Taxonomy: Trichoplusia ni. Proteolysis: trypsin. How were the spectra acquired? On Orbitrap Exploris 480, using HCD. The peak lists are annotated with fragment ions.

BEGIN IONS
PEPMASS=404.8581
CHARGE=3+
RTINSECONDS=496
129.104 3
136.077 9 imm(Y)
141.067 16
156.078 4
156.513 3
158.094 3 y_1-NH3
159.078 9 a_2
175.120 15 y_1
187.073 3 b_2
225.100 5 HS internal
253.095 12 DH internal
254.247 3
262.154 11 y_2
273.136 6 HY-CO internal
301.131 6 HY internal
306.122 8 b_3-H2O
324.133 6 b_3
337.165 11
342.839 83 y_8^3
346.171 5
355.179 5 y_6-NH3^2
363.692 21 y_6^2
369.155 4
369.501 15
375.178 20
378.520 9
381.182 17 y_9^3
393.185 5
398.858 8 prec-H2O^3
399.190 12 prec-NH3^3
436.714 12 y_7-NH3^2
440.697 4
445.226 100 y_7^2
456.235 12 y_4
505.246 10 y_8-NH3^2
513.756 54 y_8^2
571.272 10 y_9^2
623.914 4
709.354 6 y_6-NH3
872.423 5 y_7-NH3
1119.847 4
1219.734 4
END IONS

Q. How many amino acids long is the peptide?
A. 10 residues long.

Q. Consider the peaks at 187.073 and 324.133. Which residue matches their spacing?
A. Subtraction gives 137.060, which matches the residue mass of histidine (H) (137.059).

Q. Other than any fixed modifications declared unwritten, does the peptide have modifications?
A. No, none to report.

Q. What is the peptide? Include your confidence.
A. ADHYNRGHSR - very high, 99%